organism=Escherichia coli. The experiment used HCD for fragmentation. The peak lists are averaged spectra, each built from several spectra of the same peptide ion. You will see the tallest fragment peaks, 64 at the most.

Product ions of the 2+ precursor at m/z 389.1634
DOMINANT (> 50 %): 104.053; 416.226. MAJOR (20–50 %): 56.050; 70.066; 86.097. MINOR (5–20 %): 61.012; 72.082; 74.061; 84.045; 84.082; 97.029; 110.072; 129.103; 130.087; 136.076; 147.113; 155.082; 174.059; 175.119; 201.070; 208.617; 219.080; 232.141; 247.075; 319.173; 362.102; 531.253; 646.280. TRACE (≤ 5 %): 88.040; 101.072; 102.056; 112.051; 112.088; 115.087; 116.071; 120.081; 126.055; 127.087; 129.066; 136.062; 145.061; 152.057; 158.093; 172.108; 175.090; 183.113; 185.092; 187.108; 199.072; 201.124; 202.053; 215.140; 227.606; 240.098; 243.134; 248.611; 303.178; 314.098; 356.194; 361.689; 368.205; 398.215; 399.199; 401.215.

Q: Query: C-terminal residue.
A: R, that is, arginine.

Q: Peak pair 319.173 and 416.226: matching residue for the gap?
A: The gap comes to 97.053. The residue that fits is proline (P), residue mass 97.053.

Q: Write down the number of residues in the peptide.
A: 7 amino acid residues.

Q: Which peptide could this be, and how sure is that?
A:
* MDDPSGR (99%)

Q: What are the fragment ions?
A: {"immonium P": 70.066, "immonium D": 88.040, "immonium M": 104.053, "immonium R-NH3": 112.088, "int. SG": 145.061, "y1-NH3": 158.093, "y1": 175.119, "int. PS": 185.092, "y4 2+": 208.617, "a2": 219.080, "y2": 232.141, "b2": 247.075, "y3": 319.173, "b3": 362.102, "y4-H2O": 398.215, "y4-NH3": 399.199, "y4": 416.226, "y5": 531.253, "y6": 646.280}

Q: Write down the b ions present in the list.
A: b2 and b3.